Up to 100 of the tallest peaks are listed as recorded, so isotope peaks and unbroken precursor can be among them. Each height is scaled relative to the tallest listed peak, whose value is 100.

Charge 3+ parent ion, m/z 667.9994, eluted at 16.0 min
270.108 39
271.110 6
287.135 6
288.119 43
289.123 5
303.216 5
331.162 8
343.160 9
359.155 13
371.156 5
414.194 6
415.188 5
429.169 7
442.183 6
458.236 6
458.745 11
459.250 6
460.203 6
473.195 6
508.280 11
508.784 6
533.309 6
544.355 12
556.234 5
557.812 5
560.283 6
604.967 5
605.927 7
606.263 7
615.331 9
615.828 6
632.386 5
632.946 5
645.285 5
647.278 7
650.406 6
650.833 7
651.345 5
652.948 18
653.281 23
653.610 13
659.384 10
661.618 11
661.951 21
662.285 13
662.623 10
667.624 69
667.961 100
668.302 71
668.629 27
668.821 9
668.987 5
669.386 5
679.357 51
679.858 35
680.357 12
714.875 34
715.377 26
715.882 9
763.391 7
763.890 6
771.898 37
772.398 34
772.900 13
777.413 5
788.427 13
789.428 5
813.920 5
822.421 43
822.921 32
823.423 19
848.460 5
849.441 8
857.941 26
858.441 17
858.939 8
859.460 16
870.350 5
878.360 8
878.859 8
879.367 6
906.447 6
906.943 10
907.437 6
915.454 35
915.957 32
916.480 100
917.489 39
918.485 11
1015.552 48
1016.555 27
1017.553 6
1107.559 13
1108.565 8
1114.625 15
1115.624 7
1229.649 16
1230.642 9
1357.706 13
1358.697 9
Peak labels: 270.108 = b3-H2O+; 271.110 = b3-H2O+ 13C; 287.135 = internal ATN; 288.119 = b3+; 289.123 = b3+ 13C; 303.216 = y2+; 331.162 = a4+; 343.160 = internal GADV; 359.155 = b4+; 458.745 = y8++; 459.250 = y8++ 13C; 460.203 = b5+; 508.280 = y9++; 508.784 = y9++ 13C; 544.355 = y4+; 556.234 = b6-H2O+; 557.812 = y10++; 615.331 = y11++; 615.828 = y11++ 13C; 645.285 = b7+; 659.384 = y5+; 679.357 = y13++; 679.858 = y13++ 13C; 680.357 = y13++ 13C2; 714.875 = y14++; 715.377 = y14++ 13C; 715.882 = y14++ 13C2; 763.391 = y15-NH3++; 763.890 = y15-NH3++ 13C; 771.898 = y15++; 772.398 = y15++ 13C; 772.900 = y15++ 13C2; 788.427 = y6+; 789.428 = y6+ 13C; 822.421 = y16++; 822.921 = y16++ 13C; 823.423 = y16++ 13C2; 857.941 = y17++; 858.441 = y17++ 13C; 858.939 = y17++ 13C2; 859.460 = y7+; 870.350 = b10-H2O+; 906.447 = y18-H2O++; 906.943 = y18-NH3++; 907.437 = y18-NH3++ 13C; 915.454 = y18++; 915.957 = y18++ 13C; 916.480 = y8+; 917.489 = y8+ 13C; 918.485 = y8+ 13C2; 1015.552 = y9+; 1016.555 = y9+ 13C; 1017.553 = y9+ 13C2; 1114.625 = y10+; 1115.624 = y10+ 13C; 1229.649 = y11+; 1230.642 = y11+ 13C; 1357.706 = y13+
Best candidate: ATDATNAGADVVGAEDLQKR - 99%
Molecular formula: C81H136N26O33; Theoretical neutral mass: 2000.9763 Da; Precursor mass error: +0.0 ppm; Intensity explained: 65%; Bond coverage: 15 of 19; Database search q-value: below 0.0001; Protein: Large ribosomal subunit protein uL1 (rplA, Q1D7U6); Protein positions: 87-106; Measured neutral mass: 2000.976 Da; Residues the ladder does not order: A1-T2, G8-A9, L17-Q18, K19-R20

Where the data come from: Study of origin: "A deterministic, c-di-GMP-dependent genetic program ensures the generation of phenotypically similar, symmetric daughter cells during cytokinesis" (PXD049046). Organism(s): Myxococcus xanthus. Recorded for this sample: material: cells; treatment: biotin 100 µM and cephalexin 35 µg/ml; time: 4 h; medium: 1% CTT liquid medium; extract: streptavidin enrichment of biotinylated proteins, on-bead tryptic digest. Cleavage enzyme: trypsin. Spectra were recorded on Orbitrap Exploris 480 using HCD fragmentation.